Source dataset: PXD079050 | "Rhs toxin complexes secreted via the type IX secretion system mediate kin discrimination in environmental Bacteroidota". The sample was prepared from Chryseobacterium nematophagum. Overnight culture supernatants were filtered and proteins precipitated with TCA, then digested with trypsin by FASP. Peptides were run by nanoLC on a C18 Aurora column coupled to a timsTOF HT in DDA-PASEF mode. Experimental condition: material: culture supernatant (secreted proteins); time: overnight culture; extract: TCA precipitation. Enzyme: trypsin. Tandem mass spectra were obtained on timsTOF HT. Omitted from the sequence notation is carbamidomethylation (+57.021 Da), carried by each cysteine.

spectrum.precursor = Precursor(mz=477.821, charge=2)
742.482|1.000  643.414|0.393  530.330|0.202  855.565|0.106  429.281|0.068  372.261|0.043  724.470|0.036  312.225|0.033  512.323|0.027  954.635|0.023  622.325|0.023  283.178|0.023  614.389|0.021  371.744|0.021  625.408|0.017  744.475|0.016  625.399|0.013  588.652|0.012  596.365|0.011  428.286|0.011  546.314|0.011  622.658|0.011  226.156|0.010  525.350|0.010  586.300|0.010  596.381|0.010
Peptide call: VIVITGPKK [99%]
Theoretical neutral mass: 953.6274 Da
Intensity explained: 93%
Cleavages seen: 6 of 8
Precursor neutral mass: 953.627 Da
Peaks accounted for: y7 742.482, y6 643.414, y5 530.330, y8 855.565, y4 429.281, y3 372.261, y7-H2O 724.470, b3 312.225, y5-H2O 512.323, parent 954.635, internal GPK 283.178, y7 2+ 371.744, y6-H2O 625.399, y8 2+ 428.286, internal PK 226.156